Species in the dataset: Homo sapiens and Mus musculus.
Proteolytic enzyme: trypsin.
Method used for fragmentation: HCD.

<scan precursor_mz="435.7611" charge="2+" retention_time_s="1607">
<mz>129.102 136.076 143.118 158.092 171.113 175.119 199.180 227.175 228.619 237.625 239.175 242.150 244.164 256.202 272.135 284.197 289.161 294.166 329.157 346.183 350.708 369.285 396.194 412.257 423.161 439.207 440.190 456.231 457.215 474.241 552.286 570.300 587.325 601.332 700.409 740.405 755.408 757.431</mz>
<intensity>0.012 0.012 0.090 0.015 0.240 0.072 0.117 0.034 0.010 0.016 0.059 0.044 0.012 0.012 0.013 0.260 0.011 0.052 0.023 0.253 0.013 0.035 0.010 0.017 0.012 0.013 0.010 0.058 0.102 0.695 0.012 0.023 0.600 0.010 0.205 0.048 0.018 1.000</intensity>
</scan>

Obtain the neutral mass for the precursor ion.
869.508 Da, calculated as (m/z − 1.00728) × 2.

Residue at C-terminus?
Arginine, i.e. R.

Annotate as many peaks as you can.
175.119: y1
289.161: y2
346.183: y3
474.241: y4
237.625: y4²⁺
587.325: y5
294.166: y5²⁺
700.409: y6
350.708: y6²⁺
757.431: y7
171.113: b2
284.197: b3
158.092: y1-NH3
272.135: y2-NH3
329.157: y3-NH3
456.231: y4-H2O
457.215: y4-NH3
570.300: y5-NH3
740.405: y7-NH3
143.118: a2
256.202: a3
199.180: internal LI-CO
227.175: internal LI
242.150: internal IQ
412.257: internal GLIQ

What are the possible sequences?
IGLIQGNR [99%]

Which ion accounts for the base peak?
Peak at m/z 757.431, assigned y7: the last 7 residues (GLIQGNR), charge 1+.